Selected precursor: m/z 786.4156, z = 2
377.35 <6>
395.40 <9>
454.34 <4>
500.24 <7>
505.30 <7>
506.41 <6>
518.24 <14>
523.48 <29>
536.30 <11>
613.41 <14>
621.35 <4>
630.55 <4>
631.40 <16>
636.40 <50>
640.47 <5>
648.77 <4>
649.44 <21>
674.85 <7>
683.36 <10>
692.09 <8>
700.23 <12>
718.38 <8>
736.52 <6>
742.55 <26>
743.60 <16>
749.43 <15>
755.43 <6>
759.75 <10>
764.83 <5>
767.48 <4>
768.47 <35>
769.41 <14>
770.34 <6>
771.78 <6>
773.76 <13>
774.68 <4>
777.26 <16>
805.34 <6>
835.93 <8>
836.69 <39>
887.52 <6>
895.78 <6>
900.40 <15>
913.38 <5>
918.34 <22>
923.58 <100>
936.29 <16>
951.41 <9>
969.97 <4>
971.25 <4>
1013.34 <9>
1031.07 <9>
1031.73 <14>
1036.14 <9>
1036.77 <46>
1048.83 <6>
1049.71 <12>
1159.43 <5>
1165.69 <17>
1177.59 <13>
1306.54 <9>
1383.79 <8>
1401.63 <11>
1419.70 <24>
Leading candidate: TSSMEISSILQELK[+6.0201] (prob. 99%)
Modifications: a heavy SILAC label on K14 | Monoisotopic mass: 1570.8220 Da | Precursor mass error: -3.4 ppm | Matched intensity: 61% | Backbone bonds with an ion: 11 of 13 | Species: Mus musculus | Residues the ladder does not order: T1-S2, S3-M4
Labelled peaks:
923.58	y8
636.40	y5
1036.77	y9
836.69	y7
523.48	y4
1419.70	b13
918.34	b9-H2O
649.44	b6
1165.69	y10
631.40	b6-H2O
777.26	precursor-H2O^2+
936.29	b9
749.43	y6
518.24	b5-H2O
1177.59	b11
1049.71	b10
1401.63	b13-H2O
536.30	b5
1306.54	b12
395.40	y3
718.38	b7-H2O
1383.79	y12
505.30	y4-H2O
377.35	y3-H2O
805.34	b8-H2O
621.35	a6

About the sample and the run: Derived from Mus musculus. Conditions of this sample: strain: TtT/GF; material: cultured cells; silac mix: vehicle (light) and TGFβ (heavy); fraction: fraction 4. The proteins had been digested by trypsin. Spectrometer: LTQ Orbitrap. Fragment m/z values are accurate only to about 0.5.